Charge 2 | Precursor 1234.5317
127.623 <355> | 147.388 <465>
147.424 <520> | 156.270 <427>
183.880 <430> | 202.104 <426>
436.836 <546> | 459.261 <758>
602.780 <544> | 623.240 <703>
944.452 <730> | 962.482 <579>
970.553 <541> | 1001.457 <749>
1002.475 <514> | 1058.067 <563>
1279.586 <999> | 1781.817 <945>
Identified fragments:
mz,ion
459.261,y5
944.452,y9
1001.457,y10 +G
1279.586,y12 +MF
1781.817,y16
623.240,b6-CH4SO
Shortlist:
1) DM[+15.9949]HGETPYEIMFGPDIC[+57.0215]GPGTK | 0.60
Observed mass: 2467.049 Da

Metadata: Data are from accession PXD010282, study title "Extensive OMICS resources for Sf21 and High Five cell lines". Species in the dataset: Spodoptera frugiperda and Trichoplusia ni. Recorded for this sample: strain: High Five; material: cells; extract: tryptic peptides, high pH reversed-phase prefractionated; method: MaxQuant Andromeda peak list, HCD FTMS. Digested with trypsin. Fragment peaks have been charge-reduced to 1+ wherever their charge could be determined.